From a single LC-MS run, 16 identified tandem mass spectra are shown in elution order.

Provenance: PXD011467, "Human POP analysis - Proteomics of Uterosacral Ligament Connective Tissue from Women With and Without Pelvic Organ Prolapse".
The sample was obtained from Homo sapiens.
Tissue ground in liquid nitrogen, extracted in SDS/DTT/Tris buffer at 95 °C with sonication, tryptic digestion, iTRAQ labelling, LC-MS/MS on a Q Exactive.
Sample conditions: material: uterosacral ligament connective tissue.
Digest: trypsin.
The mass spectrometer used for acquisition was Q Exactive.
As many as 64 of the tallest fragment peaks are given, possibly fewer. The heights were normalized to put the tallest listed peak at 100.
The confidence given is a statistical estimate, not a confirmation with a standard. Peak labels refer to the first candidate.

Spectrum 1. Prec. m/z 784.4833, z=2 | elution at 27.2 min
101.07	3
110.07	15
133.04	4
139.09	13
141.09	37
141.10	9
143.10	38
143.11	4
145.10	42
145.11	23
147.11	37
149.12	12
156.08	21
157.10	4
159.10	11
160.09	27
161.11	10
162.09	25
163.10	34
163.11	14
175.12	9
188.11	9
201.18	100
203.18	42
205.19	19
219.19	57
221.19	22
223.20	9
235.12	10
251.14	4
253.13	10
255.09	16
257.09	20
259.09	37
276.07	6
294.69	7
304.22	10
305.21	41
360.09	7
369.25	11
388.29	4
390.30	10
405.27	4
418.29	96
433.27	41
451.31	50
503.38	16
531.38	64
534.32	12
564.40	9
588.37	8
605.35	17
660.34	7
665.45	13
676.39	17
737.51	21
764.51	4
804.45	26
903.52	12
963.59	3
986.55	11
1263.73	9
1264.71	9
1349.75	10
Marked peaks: 451.31 [y1 +K(+304.21)] | 564.40 [y2 +L] | 665.45 [y3 +T] | 764.51 [y4 +V] | 433.27 [b1 +(+304.21)-Q] | 534.32 [b2 +T] | 605.35 [b3 +A] | 676.39 [b4 +A] | 804.45 [b5 +Q] | 903.52 [b6 +V] | 986.55 [b7-H2O] | 405.27 [a1] | 101.07 [Q immonium] | 305.21 [whole tag]
Ranked matches:
1. (+304.21)-QTAAQVTLK(+304.21) 99%
Precursor error: -2.2 ppm
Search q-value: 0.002
Residues whose order the peaks leave open: none

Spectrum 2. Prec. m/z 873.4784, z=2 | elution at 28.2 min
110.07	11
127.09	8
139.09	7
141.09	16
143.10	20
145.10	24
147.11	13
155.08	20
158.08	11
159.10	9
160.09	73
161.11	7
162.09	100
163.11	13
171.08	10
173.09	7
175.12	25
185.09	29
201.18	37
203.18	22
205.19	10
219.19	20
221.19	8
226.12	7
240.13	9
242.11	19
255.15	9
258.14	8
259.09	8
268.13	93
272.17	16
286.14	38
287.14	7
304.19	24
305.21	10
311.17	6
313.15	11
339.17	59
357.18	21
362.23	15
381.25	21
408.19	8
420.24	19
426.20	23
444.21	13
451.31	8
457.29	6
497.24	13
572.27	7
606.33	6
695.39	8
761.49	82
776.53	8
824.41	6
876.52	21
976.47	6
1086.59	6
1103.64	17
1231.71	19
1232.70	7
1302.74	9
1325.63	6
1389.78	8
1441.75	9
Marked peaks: 175.12 [y1 +R] | 272.17 [y2 +P] | 761.49 [y4 +GK(+304.21)] | 876.52 [y5 +D] | 1103.64 [y8 +GGI] | 1231.71 [y10 +GA] | 1302.74 [y11 +A] | 1389.78 [y12 +S] | 695.39 [y12++] | 185.09 [b2 +(+42.01)-AA] | 286.14 [b3 +T] | 357.18 [b4 +A] | 444.21 [b5 +S] | 572.27 [b7 +AG] | 255.15 [y2-NH3] | 268.13 [b3-H2O] | 339.17 [b4-H2O] | 426.20 [b5-H2O] | 497.24 [b6-H2O] | 258.14 [a3] | 155.08 [int. AT-H2O] | 173.09 [int. AT] | 305.21 [whole tag]
Ranked matches:
1. (+42.01)-AATASAGAGGIDGK(+304.21)PR 99%
Precursor error: +2.7 ppm
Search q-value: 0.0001
Residues whose order the peaks leave open: A1-A2, G9-I11, G13-K14

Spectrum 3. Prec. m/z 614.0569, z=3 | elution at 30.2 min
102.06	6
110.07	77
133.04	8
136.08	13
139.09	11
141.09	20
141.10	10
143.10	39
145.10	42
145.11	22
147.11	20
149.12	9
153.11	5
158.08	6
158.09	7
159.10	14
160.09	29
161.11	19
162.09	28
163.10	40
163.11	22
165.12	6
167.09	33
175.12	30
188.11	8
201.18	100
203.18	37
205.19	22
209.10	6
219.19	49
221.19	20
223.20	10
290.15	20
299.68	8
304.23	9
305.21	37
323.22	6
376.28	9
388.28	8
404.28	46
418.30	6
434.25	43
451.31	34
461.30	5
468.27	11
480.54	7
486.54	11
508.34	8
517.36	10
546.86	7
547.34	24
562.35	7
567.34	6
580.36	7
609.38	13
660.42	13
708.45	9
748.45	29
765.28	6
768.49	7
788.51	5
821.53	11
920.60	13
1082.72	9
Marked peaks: 451.31 [y1 +K(+304.21)] | 580.36 [y2 +E] | 748.45 [y4 +PA] | 434.25 [b1 +(+304.21)-E] | 547.34 [b2 +I] | 660.42 [b3 +I] | 546.86 [b4++ +K(+304.21)] | 562.35 [y2-H2O] | 102.06 [E immonium] | 305.21 [whole tag]
Ranked matches:
1. (+304.21)-EIIK(+304.21)PAEK(+304.21) 90%
Precursor error: -5.9 ppm
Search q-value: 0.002
Residues whose order the peaks leave open: P5-A6

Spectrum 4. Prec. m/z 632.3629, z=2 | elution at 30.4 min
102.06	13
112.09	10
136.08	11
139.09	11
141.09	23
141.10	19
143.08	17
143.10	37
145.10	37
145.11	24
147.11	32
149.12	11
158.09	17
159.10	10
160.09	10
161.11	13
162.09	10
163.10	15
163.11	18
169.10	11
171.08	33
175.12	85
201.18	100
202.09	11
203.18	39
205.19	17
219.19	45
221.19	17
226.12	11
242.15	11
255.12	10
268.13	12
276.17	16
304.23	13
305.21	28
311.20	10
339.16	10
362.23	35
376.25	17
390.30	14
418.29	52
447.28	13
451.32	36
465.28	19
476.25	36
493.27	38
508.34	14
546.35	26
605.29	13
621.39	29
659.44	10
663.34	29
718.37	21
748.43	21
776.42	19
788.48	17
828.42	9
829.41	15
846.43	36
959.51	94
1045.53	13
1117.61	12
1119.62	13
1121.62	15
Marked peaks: 175.12 [y1 +R] | 476.25 [y4 +ATE] | 605.29 [y5 +E] | 718.37 [y6 +L] | 846.43 [y7 +Q] | 418.29 [b1 +(+304.21)-L] | 546.35 [b2 +Q] | 659.44 [b3 +L] | 788.48 [b4 +E] | 158.09 [y1-NH3] | 828.42 [y7-H2O] | 829.41 [y7-NH3] | 390.30 [a1] | 102.06 [E immonium] | 112.09 [R-NH3 immonium]
Ranked matches:
1. (+304.21)-LQLEATER 98%
Precursor error: -2.0 ppm
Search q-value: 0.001
Residues whose order the peaks leave open: A5-E7

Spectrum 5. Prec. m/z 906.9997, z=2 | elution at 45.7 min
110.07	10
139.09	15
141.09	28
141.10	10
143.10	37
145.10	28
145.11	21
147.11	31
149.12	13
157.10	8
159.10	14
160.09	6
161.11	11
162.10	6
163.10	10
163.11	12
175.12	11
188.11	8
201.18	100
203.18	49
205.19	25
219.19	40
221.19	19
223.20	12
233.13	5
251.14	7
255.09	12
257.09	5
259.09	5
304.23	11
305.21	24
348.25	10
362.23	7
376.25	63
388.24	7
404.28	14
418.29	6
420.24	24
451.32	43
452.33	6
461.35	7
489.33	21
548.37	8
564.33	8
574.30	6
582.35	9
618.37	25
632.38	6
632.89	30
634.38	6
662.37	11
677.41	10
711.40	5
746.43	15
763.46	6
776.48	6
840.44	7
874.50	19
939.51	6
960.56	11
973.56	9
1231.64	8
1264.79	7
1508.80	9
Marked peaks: 451.32 [y1 +K(+304.21)] | 582.35 [y2 +M] | 711.40 [y3 +E] | 840.44 [y4 +E] | 939.51 [y5 +V] | 376.25 [b1 +(+304.21)-A] | 489.33 [b2 +L] | 618.37 [b3 +E] | 746.43 [b4 +Q] | 874.50 [b5 +Q] | 973.56 [b6 +V] | 1231.64 [b8 +EE] | 348.25 [a1] | 305.21 [whole tag]
Ranked matches:
1. (+304.21)-ALEQQVEEMK(+304.21) 99%
Precursor error: -3.5 ppm
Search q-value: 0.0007
Residues whose order the peaks leave open: none

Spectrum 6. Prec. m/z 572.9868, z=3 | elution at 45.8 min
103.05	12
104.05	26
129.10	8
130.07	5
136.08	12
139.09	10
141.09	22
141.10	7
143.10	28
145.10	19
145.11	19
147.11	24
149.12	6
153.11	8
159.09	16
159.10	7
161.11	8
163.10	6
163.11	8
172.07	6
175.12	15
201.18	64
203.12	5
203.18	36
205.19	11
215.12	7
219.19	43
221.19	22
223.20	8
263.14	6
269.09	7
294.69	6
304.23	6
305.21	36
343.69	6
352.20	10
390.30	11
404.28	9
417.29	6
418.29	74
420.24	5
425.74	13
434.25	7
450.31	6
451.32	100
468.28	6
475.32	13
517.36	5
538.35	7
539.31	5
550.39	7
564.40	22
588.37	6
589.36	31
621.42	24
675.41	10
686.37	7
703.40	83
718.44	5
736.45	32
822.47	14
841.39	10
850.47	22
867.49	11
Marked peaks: 451.32 [y1 +K(+304.21)] | 564.40 [y2 +L] | 621.42 [y3 +G] | 736.45 [y4 +D] | 867.49 [y5 +M] | 434.25 [y5++] | 418.29 [b1 +(+304.21)-I] | 475.32 [b2 +G] | 589.36 [b3 +N] | 703.40 [b4 +N] | 850.47 [b5 +F] | 718.44 [y4-H2O] | 425.74 [y5-NH3++] | 686.37 [b4-NH3] | 390.30 [a1] | 675.41 [a4] | 822.47 [a5] | 172.07 [int. GN] | 104.05 [M immonium] | 305.21 [whole tag]
Ranked matches:
1. (+304.21)-IGNNFMDGLK(+304.21) 99%
Precursor error: -6.1 ppm
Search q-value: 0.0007
Residues whose order the peaks leave open: none

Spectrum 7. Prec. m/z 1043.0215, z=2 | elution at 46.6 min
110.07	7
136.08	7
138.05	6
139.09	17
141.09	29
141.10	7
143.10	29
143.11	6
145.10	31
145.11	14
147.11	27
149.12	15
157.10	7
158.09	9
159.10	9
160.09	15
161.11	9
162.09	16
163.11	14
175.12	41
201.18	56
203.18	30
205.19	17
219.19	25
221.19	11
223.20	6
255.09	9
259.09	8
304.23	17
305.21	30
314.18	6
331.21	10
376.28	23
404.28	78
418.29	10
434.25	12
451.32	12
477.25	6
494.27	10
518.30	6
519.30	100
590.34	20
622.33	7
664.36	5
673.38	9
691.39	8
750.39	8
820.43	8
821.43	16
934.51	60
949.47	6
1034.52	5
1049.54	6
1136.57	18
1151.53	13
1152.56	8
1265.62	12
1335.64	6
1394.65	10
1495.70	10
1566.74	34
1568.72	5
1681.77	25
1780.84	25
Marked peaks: 175.12 [y1 +R] | 331.21 [y3 +GV] | 494.27 [y4 +Y] | 622.33 [y5 +Q] | 750.39 [y6 +Q] | 821.43 [y7 +A] | 934.51 [y8 +L] | 1049.54 [y9 +D] | 1136.57 [y10 +S] | 1265.62 [y11 +E] | 1394.65 [y12 +E] | 1495.70 [y13 +T] | 1566.74 [y14 +A] | 1681.77 [y15 +D] | 404.28 [b1 +(+304.21)-V] | 519.30 [b2 +D] | 590.34 [b3 +A] | 691.39 [b4 +T] | 820.43 [b5 +E] | 949.47 [b6 +E] | 1151.53 [b8 +SD] | 1335.64 [b10 +LA] | 158.09 [y1-NH3] | 314.18 [y3-NH3] | 477.25 [y4-NH3] | 673.38 [b4-H2O] | 376.28 [a1] | 1034.52 [parent-NH3++] | 157.10 [int. GV] | 259.09 [int. EE] | 136.08 [Y immonium]
Ranked matches:
1. (+304.21)-VDATEESDLAQQYGVR 99%
Precursor error: -2.1 ppm
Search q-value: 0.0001
Residues whose order the peaks leave open: G14-V15

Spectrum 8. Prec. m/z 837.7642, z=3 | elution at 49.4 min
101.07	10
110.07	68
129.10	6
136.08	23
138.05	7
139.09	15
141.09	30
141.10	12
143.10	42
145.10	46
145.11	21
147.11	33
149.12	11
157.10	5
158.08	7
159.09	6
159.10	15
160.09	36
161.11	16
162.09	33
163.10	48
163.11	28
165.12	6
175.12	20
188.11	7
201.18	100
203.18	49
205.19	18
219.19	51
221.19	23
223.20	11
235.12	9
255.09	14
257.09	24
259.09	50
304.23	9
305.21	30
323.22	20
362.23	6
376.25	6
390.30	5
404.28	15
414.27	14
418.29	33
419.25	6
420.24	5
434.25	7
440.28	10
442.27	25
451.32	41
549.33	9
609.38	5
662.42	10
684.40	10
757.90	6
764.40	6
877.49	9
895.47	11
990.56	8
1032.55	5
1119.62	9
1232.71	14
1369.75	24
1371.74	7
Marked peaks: 451.32 [y1 +K(+304.21)] | 609.38 [y3 +SA] | 895.47 [y6 +GND] | 418.29 [b1 +(+304.21)-I] | 549.33 [b2 +M] | 662.42 [b3 +L] | 390.30 [a1] | 110.07 [H immonium] | 305.21 [whole tag]
Ranked matches:
1. (+304.21)-IMLFTNEDNPHGNDSAK(+304.21) 90%
Precursor error: +0.9 ppm
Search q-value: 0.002
Residues whose order the peaks leave open: F4-H11, G12-D14, S15-A16
Another precursor seems to contribute: (+304.21)-HLEIIYAINQR (2+, m/z 837.48): 175.12 [y1] | 684.40 [b3] | 764.40 [y6] | 877.49 [y7] | 990.56 [y8]

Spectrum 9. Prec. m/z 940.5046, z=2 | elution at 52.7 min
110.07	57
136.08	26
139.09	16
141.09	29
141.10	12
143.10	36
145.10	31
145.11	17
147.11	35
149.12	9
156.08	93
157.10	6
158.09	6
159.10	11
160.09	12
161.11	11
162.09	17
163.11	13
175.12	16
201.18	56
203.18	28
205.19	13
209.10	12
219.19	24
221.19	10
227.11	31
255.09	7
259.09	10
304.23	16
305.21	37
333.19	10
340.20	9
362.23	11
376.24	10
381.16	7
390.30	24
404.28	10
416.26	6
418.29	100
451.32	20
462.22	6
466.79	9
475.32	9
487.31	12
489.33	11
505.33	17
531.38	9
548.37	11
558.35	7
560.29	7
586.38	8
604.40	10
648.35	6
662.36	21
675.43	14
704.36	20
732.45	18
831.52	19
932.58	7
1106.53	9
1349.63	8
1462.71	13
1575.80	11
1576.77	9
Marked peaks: 175.12 [y1 +R] | 333.19 [y3 +TG] | 462.22 [y4 +E] | 704.36 [y6 +LE] | 1106.53 [y10] | 1349.63 [y13 +GAD] | 1462.71 [y14 +L] | 418.29 [b1 +(+304.21)-I] | 531.38 [b2 +L] | 158.09 [y1-NH3] | 390.30 [a1]
Ranked matches:
1. (+304.21)-ILGADTSVDLEETGR 90%
Precursor error: +5.6 ppm
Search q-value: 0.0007
Residues whose order the peaks leave open: G3-D5, T6-D9, L10-E11, T13-G14

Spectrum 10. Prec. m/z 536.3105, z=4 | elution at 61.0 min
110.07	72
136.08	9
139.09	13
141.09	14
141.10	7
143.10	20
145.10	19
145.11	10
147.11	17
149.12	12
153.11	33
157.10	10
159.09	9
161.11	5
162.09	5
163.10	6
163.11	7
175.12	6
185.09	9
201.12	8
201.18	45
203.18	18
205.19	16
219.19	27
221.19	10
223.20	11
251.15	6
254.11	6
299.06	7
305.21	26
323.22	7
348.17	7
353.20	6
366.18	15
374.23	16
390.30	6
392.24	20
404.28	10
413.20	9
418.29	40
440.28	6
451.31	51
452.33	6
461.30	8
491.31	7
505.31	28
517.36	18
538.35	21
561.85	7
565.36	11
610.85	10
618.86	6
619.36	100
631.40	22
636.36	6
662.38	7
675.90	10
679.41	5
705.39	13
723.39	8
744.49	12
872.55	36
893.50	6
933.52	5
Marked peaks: 451.31 [y1 +K(+304.21)] | 538.35 [y2 +S] | 440.28 [y5++ +LDL] | 392.24 [b1 +(+304.21)-S] | 636.36 [b3 +PF] | 723.39 [b4 +S] | 893.50 [b6 +VA] | 705.39 [b4-H2O] | 461.30 [a2] | 305.21 [whole tag]
Ranked matches:
1. (+304.21)-SPFSVAVSPSLDLSK(+304.21) 90%
Precursor error: -3.0 ppm
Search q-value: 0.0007
Residues whose order the peaks leave open: P2-F3, V5-A6, V7-S10, L11-L13

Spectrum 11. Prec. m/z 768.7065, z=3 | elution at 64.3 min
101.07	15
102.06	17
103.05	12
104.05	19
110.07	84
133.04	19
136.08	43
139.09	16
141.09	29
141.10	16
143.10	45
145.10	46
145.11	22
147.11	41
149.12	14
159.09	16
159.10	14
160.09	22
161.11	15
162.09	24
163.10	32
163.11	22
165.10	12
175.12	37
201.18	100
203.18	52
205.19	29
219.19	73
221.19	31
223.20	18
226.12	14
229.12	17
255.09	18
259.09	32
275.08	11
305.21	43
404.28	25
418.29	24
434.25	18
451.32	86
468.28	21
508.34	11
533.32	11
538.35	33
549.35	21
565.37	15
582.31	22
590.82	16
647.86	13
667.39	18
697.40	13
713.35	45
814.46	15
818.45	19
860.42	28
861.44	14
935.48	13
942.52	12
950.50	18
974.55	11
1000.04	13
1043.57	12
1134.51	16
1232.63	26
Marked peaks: 451.32 [y1 +K(+304.21)] | 538.35 [y2 +S] | 667.39 [y3 +E] | 814.46 [y4 +F] | 942.52 [y6 +GA] | 468.28 [b1 +(+304.21)-Y] | 582.31 [b3 +GG] | 713.35 [b4 +M] | 860.42 [b5 +F] | 1134.51 [b7 +C(+57.02)N] | 434.25 [y5-H2O++] | 102.06 [E immonium] | 104.05 [M immonium] | 133.04 [C(cam) immonium] | 136.08 [Y immonium] | 305.21 [whole tag]
Ranked matches:
1. (+304.21)-YGGMFC(+57.02)NVEGAFESK(+304.21) 99%
Precursor error: -8.6 ppm
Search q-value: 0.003
Residues whose order the peaks leave open: C6-N7, V8-E9, G10-A11

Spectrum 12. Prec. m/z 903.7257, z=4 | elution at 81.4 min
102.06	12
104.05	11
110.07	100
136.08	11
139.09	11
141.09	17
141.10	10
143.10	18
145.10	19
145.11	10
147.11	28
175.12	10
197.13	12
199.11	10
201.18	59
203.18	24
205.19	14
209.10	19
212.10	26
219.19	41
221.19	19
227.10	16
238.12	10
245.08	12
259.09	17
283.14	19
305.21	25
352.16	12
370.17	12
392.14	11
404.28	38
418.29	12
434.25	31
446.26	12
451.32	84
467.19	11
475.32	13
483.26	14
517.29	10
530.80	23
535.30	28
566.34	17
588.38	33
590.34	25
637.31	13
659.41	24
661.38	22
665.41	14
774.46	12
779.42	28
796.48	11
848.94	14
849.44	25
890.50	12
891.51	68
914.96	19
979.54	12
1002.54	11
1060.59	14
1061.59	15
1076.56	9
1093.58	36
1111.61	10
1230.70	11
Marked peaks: 451.32 [y1 +K(+304.21)] | 566.34 [y2 +D] | 665.41 [y3 +V] | 891.51 [y5 +PE] | 446.26 [y5++] | 434.25 [b1 +(+304.21)-E] | 535.30 [b2 +T] | 779.42 [b4 +PF] | 979.54 [b6 +LS] | 1093.58 [b7 +N] | 1002.54 [y6-NH3] | 517.29 [b2-H2O] | 1076.56 [b7-NH3] | 370.17 [int. NPGT] | 392.14 [int. FED] | 483.26 [int. PGTNL] | 102.06 [E immonium] | 305.21 [whole tag]
Ranked matches:
1. (+304.21)-ETPFLSNPGTNLVFEDEITALQPEVDK(+304.21) 90%
Precursor error: -3.6 ppm
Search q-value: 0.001
Residues whose order the peaks leave open: P3-F4, L5-S6, P8-Q22, P23-E24

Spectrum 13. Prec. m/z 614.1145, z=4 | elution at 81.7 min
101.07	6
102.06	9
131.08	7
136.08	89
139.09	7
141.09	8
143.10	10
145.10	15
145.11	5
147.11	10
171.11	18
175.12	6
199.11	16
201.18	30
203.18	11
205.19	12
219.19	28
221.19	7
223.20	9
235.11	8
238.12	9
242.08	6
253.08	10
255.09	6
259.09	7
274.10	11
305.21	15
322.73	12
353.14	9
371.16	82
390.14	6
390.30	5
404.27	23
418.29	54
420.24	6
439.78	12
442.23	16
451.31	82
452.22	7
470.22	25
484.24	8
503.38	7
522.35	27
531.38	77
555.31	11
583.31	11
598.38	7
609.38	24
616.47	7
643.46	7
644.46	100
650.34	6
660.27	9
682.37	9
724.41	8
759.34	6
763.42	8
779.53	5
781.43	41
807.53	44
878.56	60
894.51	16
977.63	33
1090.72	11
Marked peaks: 451.31 [y1 +K(+304.21)] | 522.35 [y2 +A] | 609.38 [y3 +S] | 724.41 [y4 +D] | 781.43 [y5 +G] | 894.51 [y6 +I] | 682.37 [y11++] | 418.29 [b1 +(+304.21)-L] | 531.38 [b2 +L] | 644.46 [b3 +I] | 807.53 [b4 +Y] | 878.56 [b5 +A] | 977.63 [b6 +V] | 1090.72 [b7 +L] | 763.42 [y5-H2O] | 390.30 [a1] | 503.38 [a2] | 616.47 [a3] | 779.53 [a4] | 171.11 [int. AV] | 199.11 [int. PT] | 235.11 [int. YA] | 274.10 [int. TGD] | 371.16 [int. PTGD] | 470.22 [int. PTGDV] | 583.31 [int. PTGDVI] | 136.08 [Y immonium] | 305.21 [whole tag]
Ranked matches:
1. (+304.21)-LLIYAVLPTGDVIGDSAK(+304.21) 99%
Precursor error: -4.6 ppm
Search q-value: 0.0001
Residues whose order the peaks leave open: P8-V12

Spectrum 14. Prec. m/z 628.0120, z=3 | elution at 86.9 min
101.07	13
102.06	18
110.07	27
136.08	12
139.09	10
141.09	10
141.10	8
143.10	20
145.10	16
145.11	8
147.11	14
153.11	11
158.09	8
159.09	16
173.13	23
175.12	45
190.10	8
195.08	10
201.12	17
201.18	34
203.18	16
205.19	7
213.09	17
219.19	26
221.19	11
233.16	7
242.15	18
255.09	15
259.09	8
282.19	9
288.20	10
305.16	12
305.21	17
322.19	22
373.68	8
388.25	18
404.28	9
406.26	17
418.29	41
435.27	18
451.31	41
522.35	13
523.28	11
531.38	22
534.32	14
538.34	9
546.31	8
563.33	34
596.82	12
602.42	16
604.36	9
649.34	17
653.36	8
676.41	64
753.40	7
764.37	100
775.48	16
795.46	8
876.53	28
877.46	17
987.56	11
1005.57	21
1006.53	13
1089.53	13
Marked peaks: 175.12 [y1 +R] | 322.19 [y2 +F] | 435.27 [y3 +L] | 563.33 [y4 +Q] | 676.41 [y5 +L] | 775.48 [y6 +V] | 388.25 [y6++] | 876.53 [y7 +T] | 1005.57 [y8 +E] | 406.26 [b1 +(+304.21)-T] | 534.32 [b2 +Q] | 649.34 [b3 +D] | 764.37 [b4 +D] | 877.46 [b5 +I] | 158.09 [y1-NH3] | 305.16 [y2-NH3] | 546.31 [y4-NH3] | 987.56 [y8-H2O] | 1089.53 [b7-H2O] | 173.13 [int. TV-CO] | 201.12 [int. TV] | 242.15 [int. LQ] | 101.07 [Q immonium] | 102.06 [E immonium]
Ranked matches:
1. (+304.21)-TQDDIETVLQLFR 99%
Precursor error: -0.5 ppm
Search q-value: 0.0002
Residues whose order the peaks leave open: none

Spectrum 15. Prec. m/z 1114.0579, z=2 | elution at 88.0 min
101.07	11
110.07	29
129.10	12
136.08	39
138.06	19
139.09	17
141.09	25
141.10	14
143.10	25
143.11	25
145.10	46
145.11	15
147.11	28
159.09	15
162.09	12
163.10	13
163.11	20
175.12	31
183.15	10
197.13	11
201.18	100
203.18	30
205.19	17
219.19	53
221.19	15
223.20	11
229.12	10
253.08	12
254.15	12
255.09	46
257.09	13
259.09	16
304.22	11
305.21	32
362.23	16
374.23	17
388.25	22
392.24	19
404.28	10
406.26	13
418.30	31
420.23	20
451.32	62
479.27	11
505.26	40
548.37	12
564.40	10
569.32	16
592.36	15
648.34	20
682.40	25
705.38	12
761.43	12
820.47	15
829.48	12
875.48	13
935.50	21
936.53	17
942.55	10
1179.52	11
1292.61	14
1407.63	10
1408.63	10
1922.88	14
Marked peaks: 175.12 [y1 +R] | 505.26 [y4 +MAQ] | 1179.52 [y10] | 1292.61 [y11 +L] | 1407.63 [y12 +D] | 392.24 [b1 +(+304.21)-S] | 479.27 [b2 +S] | 592.36 [b3 +L] | 820.47 [b5 +LD] | 101.07 [Q immonium] | 305.21 [whole tag] | 1408.63 [y12 isotope]
Ranked matches:
1. (+304.21)-SSLLDDLLTESEDMAQR 90%
Precursor error: +0.9 ppm
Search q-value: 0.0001
Residues whose order the peaks leave open: L4-D5, L8-D13, M14-Q16

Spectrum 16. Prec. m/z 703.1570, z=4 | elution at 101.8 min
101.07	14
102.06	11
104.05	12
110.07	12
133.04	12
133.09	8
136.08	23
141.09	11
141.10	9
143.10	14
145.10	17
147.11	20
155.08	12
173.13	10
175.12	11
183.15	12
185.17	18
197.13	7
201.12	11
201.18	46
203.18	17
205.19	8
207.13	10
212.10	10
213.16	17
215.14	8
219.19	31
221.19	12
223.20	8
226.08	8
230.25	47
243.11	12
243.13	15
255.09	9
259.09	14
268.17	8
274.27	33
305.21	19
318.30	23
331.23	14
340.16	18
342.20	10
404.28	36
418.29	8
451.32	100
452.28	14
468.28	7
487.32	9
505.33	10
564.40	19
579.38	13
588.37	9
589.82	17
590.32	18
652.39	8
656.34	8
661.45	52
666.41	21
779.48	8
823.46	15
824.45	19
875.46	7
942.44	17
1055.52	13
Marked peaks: 451.32 [y1 +K(+304.21)] | 564.40 [y2 +L] | 661.45 [y3 +P] | 331.23 [y3++] | 404.28 [b1 +(+304.21)-V] | 505.33 [b2 +T] | 652.39 [b3 +F] | 823.46 [b5 +NG] | 487.32 [b2-H2O] | 342.20 [int. VIE] | 101.07 [Q immonium] | 102.06 [E immonium] | 104.05 [M immonium] | 305.21 [whole tag]
Ranked matches:
1. (+304.21)-VTFNGLNQMIVIELGTNPLK(+304.21) 90%
Precursor error: -1.6 ppm
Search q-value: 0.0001
Residues whose order the peaks leave open: N4-G5, L6-N17